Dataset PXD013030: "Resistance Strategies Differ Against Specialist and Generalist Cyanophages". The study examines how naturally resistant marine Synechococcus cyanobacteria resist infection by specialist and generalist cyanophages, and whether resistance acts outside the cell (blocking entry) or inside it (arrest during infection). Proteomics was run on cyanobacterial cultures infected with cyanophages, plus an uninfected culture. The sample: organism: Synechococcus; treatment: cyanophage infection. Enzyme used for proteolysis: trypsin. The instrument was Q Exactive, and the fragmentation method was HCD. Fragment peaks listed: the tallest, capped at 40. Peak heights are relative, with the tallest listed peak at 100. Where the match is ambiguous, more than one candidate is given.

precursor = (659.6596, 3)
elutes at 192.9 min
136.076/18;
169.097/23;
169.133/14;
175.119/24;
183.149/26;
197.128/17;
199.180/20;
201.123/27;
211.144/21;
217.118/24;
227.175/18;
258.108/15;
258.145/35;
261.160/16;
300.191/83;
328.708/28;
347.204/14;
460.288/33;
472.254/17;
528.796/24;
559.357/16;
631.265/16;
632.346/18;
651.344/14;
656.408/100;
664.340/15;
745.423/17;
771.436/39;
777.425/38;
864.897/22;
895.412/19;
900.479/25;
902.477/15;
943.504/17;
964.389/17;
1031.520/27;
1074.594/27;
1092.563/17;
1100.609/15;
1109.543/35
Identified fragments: 175.119 = y1, 347.204 = y3, 460.288 = y4, 559.357 = y5, 656.408 = y6, 328.708 = y6++, 771.436 = y7, 900.479 = y8
Potential peptides:
- MIQEEFADLEDPVLTAR	0.99
Calculated monoisotopic mass: 1975.9561 Da | Mass error: +0.4 ppm | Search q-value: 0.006 | Neutral mass: 1975.957 Da